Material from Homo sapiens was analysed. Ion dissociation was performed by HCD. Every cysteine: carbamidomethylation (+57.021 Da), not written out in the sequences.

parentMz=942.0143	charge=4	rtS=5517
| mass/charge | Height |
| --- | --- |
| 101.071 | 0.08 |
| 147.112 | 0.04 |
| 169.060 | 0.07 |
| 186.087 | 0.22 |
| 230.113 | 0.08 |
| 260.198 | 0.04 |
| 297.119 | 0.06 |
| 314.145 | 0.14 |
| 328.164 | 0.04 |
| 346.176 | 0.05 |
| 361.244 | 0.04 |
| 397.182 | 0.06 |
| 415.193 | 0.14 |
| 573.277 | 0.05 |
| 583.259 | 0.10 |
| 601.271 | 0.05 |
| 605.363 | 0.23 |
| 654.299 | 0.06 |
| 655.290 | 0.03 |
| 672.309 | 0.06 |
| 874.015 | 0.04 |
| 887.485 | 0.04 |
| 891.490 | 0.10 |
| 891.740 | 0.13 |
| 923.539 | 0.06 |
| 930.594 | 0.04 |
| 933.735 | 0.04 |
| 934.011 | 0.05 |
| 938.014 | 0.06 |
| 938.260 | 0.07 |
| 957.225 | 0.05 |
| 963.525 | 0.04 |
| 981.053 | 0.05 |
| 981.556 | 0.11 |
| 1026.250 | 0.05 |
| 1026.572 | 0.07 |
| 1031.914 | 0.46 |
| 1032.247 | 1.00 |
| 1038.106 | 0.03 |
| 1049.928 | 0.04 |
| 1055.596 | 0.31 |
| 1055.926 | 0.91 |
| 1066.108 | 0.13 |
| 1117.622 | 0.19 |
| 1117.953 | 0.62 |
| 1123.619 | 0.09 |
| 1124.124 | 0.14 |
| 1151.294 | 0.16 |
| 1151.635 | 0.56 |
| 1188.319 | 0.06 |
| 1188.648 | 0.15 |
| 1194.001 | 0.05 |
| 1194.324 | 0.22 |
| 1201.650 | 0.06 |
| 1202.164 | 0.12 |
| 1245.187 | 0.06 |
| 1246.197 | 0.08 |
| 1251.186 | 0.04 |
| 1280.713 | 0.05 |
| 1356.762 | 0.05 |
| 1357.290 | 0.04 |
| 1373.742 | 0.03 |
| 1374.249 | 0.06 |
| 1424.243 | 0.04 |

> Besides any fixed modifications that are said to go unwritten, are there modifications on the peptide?
Yes, this peptide carries deamidation on N15.

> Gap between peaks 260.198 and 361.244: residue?
gap=101.046; residue=threonine (T); residue mass=101.048

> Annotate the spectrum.
y28^3 13C 1032.247, y29^3 13C 1055.926, y30^3 13C 1117.953, y31^3 13C 1151.635, y28^3 1031.914, y29^3 1055.596, y5 605.363, b2 186.087, y30^3 1117.622, y31^3 1151.294, y20^2 13C 1124.124, b4 415.193, b3 314.145, y19^2 1066.108, y17^2 13C 981.556, b5-H2O 583.259, y20^2 1123.619, Imm-Q 101.071, b2-NH3 169.060, b3-NH3 297.119, b4-H2O 397.182, y16^2 923.539, b6-H2O 654.299, y22^2 1201.650, b6 672.309, y17^2 981.053, a5 573.277, y32^3 1194.001, PFT internal 346.176, b5 601.271, PFT-H2O internal 328.164, y15^2 874.015, y8 930.594, y1 147.112, y3 361.244, y23^2 1251.186, y2 260.198, b6-NH3 655.290

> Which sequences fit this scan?
1) GQQTWAPERPLVGVN[Deamidated]GLDVTSLRPFDLVIPFTIK, 99%